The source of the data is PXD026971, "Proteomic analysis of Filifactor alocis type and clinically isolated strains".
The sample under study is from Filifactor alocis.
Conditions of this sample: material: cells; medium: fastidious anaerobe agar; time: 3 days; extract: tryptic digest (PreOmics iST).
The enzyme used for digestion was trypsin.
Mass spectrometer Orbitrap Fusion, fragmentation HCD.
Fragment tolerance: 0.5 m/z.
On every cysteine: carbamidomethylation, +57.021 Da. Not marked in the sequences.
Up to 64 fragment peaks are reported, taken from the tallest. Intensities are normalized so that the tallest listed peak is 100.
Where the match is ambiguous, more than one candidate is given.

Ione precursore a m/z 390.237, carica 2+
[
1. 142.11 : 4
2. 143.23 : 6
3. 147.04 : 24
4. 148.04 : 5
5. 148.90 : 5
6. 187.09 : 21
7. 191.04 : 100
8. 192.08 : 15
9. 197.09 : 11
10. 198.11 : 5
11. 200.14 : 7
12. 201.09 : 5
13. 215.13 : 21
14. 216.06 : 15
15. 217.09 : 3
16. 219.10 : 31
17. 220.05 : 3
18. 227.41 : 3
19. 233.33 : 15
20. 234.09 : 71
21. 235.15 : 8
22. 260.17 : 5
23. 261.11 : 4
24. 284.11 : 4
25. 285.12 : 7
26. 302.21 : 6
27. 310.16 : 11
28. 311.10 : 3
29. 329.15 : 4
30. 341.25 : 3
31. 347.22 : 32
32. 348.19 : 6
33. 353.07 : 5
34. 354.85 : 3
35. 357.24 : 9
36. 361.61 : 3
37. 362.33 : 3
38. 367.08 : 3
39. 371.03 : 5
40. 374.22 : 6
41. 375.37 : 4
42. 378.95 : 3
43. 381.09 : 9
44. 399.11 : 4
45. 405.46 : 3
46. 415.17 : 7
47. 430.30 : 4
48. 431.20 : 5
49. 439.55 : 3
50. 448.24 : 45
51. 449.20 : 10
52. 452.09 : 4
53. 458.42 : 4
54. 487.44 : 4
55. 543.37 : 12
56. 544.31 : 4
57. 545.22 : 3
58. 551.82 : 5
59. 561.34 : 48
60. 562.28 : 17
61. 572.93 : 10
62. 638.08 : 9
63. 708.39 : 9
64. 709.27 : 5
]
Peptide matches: {"AFITLSK": "firm, 99%"}
Calculated mass: 778.4589 Da; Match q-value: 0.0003; Organism: Filifactor alocis
Fragment ions: 147.04 [y1 +K]; 234.09 [y2 +S]; 347.22 [y3 +L]; 448.24 [y4 +T]; 561.34 [y5 +I]; 708.39 [y6 +F]; 219.10 [b2 +AF]; 329.15 [y3-H2O]; 430.30 [y4-H2O]; 431.20 [y4-NH3]; 543.37 [y5-H2O]; 415.17 [b4-H2O]; 191.04 [a2]; 381.09 [prec-H2O++]; 449.20 [y4 M+1]; 562.28 [y5 M+1]; 709.27 [y6 M+1]